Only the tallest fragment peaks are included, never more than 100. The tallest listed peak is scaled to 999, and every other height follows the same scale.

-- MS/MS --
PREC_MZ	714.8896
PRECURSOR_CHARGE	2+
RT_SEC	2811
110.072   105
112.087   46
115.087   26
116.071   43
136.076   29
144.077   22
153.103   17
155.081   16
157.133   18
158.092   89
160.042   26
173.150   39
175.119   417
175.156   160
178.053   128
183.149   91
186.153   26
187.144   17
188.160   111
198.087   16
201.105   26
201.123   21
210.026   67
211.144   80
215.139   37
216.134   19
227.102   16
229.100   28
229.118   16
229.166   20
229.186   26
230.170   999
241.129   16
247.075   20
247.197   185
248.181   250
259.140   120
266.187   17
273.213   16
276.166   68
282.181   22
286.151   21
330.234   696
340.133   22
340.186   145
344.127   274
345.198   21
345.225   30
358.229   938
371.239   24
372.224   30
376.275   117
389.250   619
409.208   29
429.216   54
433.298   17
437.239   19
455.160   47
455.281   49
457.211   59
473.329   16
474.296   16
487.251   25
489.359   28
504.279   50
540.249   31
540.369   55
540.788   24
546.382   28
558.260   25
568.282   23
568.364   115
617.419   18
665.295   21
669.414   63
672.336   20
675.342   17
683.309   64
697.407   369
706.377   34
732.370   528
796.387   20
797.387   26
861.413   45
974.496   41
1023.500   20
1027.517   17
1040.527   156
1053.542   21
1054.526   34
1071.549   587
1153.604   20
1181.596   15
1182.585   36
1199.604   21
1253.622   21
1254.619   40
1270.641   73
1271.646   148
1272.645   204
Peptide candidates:
#1 (tmt)-QPLEPMDITR, secure
Modified residues: a TMT 6/10/11-plex tag on the N-terminus; Formula: C59[13C]4H106N15[15N]O19S; Calculated monoisotopic mass: 1427.7645 Da; Mass error: +0.1 ppm; Cleavages seen: 8 of 9; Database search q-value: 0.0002; Measured neutral mass: 1427.765 Da; Residues the ladder does not order: P5-M6
Peak assignments: 112.09 [imm(R-17)], 158.09 [y1-17], 175.12 [y1], 183.15 [PL-28 internal], 187.14 [IT-28 internal], 201.11 [PM-28 internal], 201.12 [DI-28 internal], 211.14 [PL internal], 215.14 [IT internal], 227.10 [EP internal], 229.10 [PM internal], 229.12 [DI internal], 230.17 [intact tag], 247.08 [MD internal], 259.14 [y2-17], 276.17 [y2], 330.23 [a1], 340.19 [PLE internal], 344.13 [PMD internal], 358.23 [b1], 371.24 [y3-18], 372.22 [y3-17], 389.25 [y3], 437.24 [PLEP internal], 455.28 [b2], 457.21 [PMDI internal], 487.25 [y4-17], 504.28 [y4], 540.37 [a3], 558.26 [PMDIT internal], 568.28 [PLEPM internal], 568.36 [b3], 669.41 [a4], 683.31 [PLEPMD internal], 697.41 [b4], 706.38 [p-17^2], 732.37 [y6], 861.41 [y7], 974.50 [y8], 1023.50 [b7-17], 1040.53 [b7], 1053.54 [y9-18], 1054.53 [y9-17], 1071.55 [y9], 1153.60 [b8]

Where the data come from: Proteins were cut into peptides with trypsin.